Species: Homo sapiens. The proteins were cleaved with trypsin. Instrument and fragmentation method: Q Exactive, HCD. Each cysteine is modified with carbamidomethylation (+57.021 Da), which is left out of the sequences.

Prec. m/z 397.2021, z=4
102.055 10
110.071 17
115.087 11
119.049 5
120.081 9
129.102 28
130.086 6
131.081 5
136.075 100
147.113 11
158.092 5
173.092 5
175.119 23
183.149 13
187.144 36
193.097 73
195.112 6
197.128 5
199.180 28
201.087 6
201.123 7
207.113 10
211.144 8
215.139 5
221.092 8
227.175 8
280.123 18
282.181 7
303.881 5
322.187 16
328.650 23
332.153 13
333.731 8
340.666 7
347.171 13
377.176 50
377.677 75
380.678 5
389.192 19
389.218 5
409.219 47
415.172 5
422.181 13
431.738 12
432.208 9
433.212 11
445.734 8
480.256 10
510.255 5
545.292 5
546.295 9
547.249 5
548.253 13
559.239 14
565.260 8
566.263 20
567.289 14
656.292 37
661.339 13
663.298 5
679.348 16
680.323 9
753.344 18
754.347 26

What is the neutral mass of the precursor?
1584.779 Da, the result of (m/z minus 1.00728) times 4.

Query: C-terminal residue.
Arginine [R].

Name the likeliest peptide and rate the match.
KHHYNPLESASFR, confident, 99%

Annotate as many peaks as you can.
* 102.055 = E immonium
* 110.071 = H immonium
* 120.081 = F immonium
* 136.075 = Y immonium
* 158.092 = y1-17
* 175.119 = y1
* 322.187 = y2
* 332.153 = b5-17^2
* 340.666 = b5^2
* 380.678 = b6-17^2
* 389.192 = b6^2
* 409.219 = y3
* 415.172 = int(HYN)
* 445.734 = b7^2
* 480.256 = y4
* 510.255 = b8^2
* 567.289 = y5
* 663.298 = b5-17
* 680.323 = b5
Likely interfering peptide: GYTLPPHCSR (3+, m/z 396.53): b2 221.092, y3 422.181, y4 559.239, y5 656.292, y6 753.344